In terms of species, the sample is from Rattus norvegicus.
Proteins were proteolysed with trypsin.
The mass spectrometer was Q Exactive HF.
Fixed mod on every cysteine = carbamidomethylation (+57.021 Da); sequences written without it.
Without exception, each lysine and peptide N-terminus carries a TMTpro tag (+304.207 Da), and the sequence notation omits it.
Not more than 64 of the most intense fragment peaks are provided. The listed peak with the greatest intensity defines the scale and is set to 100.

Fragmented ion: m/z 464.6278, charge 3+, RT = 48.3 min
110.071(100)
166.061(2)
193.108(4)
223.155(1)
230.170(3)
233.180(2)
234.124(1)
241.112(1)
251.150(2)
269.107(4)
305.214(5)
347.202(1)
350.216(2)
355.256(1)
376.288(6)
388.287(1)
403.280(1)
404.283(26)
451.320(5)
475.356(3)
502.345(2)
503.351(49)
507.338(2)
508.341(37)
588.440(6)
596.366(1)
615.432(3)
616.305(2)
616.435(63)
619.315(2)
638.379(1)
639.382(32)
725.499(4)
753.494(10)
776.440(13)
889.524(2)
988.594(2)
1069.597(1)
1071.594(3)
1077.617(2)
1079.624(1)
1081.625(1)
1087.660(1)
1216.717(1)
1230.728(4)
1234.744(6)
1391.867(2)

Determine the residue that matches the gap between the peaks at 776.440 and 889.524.
A difference of 113.084 is observed; it matches leucine or isoleucine (L/I), residue mass 113.084.

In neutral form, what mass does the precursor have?
From (m/z − 1.00728) × 3 we get 1390.862 Da.

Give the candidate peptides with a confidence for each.
VVLHMGK
Estimated probability: 99%

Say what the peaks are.
110.071: imm H, 223.155: internal LH-CO, 241.112: internal HM-CO, 251.150: internal LH, 269.107: internal HM, 305.214: intact tag, 350.216: internal VLH, 376.288: a1, 404.283: b1, 451.320: y1, 475.356: a2, 503.351: b2, 508.341: y2, 588.440: a3, 616.435: b3, 639.382: y3, 725.499: a4, 753.494: b4, 776.440: y4, 889.524: y5, 988.594: y6, 1391.867: precursor

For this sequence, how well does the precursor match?
The computed m/z is 464.6278; the error is therefore 0.0 ppm.

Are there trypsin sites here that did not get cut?
None present.